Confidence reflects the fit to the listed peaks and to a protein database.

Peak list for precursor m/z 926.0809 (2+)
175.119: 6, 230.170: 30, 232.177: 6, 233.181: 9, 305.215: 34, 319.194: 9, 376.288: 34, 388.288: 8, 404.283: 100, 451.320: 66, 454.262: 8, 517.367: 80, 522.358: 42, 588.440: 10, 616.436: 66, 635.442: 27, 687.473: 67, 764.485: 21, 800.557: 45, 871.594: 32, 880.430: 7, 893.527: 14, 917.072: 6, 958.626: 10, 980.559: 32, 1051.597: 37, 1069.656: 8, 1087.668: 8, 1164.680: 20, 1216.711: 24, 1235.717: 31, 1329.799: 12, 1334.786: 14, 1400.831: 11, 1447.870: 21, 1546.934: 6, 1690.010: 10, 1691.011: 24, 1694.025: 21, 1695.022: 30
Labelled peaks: 305.215 (tag ion) | 376.288 (a1) | 404.283 (b1) | 451.320 (y1) | 517.367 (b2) | 522.358 (y2) | 588.440 (a3) | 616.436 (b3) | 635.442 (y3) | 687.473 (b4) | 764.485 (y4) | 800.557 (b5) | 871.594 (b6) | 893.527 (y5) | 917.072 (prec-H2O 2+) | 958.626 (b7) | 980.559 (y6) | 1051.597 (y7) | 1069.656 (b8-H2O) | 1087.668 (b8) | 1164.680 (y8) | 1216.711 (b9) | 1235.717 (y9) | 1329.799 (b10) | 1334.786 (y10) | 1400.831 (b11) | 1447.870 (y11)
Top candidate: [TMTpro]-VLVALASEELAK[TMTpro]
Confidence in the match: secure, 99%
Elemental formula: C72[13C]14H149N15[15N]4O24
Calculated monoisotopic mass: 1850.1374 Da
Precursor error: +5.3 ppm
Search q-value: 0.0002
Taxon: Homo sapiens
Neutral mass: 1850.147 Da
Stretches of unproven order: none

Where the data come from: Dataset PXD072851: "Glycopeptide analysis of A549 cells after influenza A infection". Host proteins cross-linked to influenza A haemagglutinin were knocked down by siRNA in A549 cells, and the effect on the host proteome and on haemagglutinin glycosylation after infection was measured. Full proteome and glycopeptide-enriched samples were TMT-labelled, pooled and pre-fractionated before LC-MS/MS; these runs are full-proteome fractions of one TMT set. enzyme=trypsin. The fragmentation method was HCD.